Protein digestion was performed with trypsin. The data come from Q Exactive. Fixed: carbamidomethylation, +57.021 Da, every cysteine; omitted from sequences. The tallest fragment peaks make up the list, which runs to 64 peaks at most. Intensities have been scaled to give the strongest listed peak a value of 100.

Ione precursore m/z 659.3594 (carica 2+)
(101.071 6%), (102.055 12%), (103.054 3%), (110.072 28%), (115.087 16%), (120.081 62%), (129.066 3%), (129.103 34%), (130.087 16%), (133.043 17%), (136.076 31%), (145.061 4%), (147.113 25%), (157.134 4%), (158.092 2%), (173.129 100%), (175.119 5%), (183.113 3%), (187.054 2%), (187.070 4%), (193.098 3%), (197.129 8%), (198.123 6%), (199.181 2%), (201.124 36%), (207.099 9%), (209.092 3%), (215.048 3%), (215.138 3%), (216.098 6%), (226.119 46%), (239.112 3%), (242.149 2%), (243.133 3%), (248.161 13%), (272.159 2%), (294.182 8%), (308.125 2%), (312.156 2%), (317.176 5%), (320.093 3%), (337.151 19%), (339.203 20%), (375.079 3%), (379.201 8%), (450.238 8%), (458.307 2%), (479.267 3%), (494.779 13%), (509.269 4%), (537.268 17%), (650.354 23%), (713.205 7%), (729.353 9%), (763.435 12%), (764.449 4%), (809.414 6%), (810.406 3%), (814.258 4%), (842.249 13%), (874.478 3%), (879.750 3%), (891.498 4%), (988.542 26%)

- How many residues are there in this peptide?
  12 residues.

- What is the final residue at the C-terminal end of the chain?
  The residue is lysine (K).

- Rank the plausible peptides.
  SLEPQIISAMTK (prob. 99%)

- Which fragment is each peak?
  {"147.11": "y1", "248.16": "y2", "379.20": "y3", "450.24": "y4", "537.27": "y5", "650.35": "y6", "763.44": "y7", "891.50": "y8", "988.54": "y9", "494.78": "y9^2", "201.12": "b2", "129.10": "y1-H2O", "130.09": "y1-NH3", "874.48": "y8-NH3", "183.11": "b2-H2O", "312.16": "b3-H2O", "173.13": "a2", "198.12": "PQ-CO internal", "215.14": "LE-CO internal", "226.12": "PQ internal", "242.15": "QI internal", "243.13": "LE internal", "272.16": "ISA internal", "339.20": "PQI internal", "101.07": "imm. Q", "102.06": "imm. E"}

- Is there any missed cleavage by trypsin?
  There are none.